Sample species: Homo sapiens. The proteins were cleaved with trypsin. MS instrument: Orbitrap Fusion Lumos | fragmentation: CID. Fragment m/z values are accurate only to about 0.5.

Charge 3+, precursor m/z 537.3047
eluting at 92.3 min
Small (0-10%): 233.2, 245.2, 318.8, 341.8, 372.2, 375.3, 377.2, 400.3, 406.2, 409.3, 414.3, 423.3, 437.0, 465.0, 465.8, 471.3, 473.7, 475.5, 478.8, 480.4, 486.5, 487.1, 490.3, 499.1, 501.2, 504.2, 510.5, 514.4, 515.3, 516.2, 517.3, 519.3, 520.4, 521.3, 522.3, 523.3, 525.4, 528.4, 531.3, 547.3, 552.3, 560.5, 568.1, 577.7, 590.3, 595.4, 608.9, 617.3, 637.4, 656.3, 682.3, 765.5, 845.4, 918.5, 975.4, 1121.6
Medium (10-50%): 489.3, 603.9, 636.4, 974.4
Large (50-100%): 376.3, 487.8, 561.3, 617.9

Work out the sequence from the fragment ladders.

Taking the precursor at m/z 537.3047 with its charge of 3+, we get a neutral mass of 1608.892 Da.

Start at 19.018 (water plus a proton) and follow the y series from the C-terminus:
y1 376.3: +357.3 = K(+229.16)
y2 489.3: +113.0 = L/I
y3 636.4: +147.1 = F
y4 765.5: +129.1 = E
Remainder from the last y ion to MH+: 844.4 = a stretch that the mass alone does not identify

The b-ion series, read from the N-terminus, with a start of 1.007 (one proton):
b2 480.4: +479.4 = tentatively H + L/I, or S + Y, after taking off the terminal +229.16, order unknown
b3 595.4: +115.0 = D
b4 682.3: +86.9 = S
b5 845.4: +163.1 = Y
b6 974.4: +129.0 = E
b7 1121.6: +147.2 = F
Last b -> MH+ - H2O (whole peptide): 470.3 = tentatively K(+229.16) + L/I, order unknown

Partial sequence: (479.4 Da)DSYEFLK(tmt). L is written for L/I.

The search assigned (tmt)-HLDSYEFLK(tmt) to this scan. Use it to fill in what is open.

The gap of 479.4 is (tmt)-HL, calculated 479.306.
Calculated mass 1608.892 Da; observed 1608.892 Da.

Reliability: 0.99
Explained peaks: y3++ 318.8; y1+ 376.3; y1+ isotope 377.2; b5++ 423.3; y5++ 465.0; y2-H2O+ 471.3; b2+ 480.4; b6++ 487.8; y2+ 489.3; y2+ isotope 490.3; b7++ 561.3; b3+ 595.4; b8-H2O++ 608.9; b8++ 617.9; y3+ 636.4; y3+ isotope 637.4; b4+ 682.3; y4+ 765.5; b5+ 845.4; b6+ 974.4; b6+ isotope 975.4; b7+ 1121.6